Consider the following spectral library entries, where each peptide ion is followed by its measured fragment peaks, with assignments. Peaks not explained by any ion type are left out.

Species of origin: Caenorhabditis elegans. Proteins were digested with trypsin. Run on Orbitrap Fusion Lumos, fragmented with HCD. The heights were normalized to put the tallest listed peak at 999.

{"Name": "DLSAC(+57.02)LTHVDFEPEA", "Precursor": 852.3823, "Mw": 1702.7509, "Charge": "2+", "ms2": [[187.145, 193, "internal-LT-CO"], [199.109, 265, "internal-EP-CO"], [201.088, 215, "y2-H2O"], [201.124, 244, "a2"], [215.140, 114, "internal-LT"], [219.098, 92, "y2"], [227.104, 650, "internal-EP"], [229.120, 129, "b2"], [298.141, 227, "b3-H2O"], [316.152, 999, "b3"], [729.320, 59, "y13-H2O++"], [743.342, 72, "b13++"], [870.415, 71, "a8"], [880.406, 126, "b8-H2O"], [898.413, 159, "b8"], [997.483, 224, "b9"], [1112.507, 376, "b10"], [1259.568, 245, "b11"], [1360.622, 134, "a12"], [1388.620, 690, "b12"]]}
How sure: very high, 99%

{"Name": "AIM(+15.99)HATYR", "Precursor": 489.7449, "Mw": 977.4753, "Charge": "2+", "ms2": [[157.134, 529, "a2"], [175.120, 90, "y1"], [185.129, 290, "b2"], [268.169, 104, "b3-CH4SO"], [324.169, 448, "y5++"], [332.167, 159, "b3"], [365.688, 596, "y6-CH4SO++"], [397.688, 391, "y6++"], [422.233, 128, "y7-CH4SO++"], [439.230, 219, "y3"], [454.235, 197, "y7++"], [457.749, 540, "precursor-CH4SO++"], [510.272, 675, "y4"], [647.331, 999, "y5"], [730.369, 722, "y6-CH4SO"], [794.370, 405, "y6"]]}
How sure: very high, 99%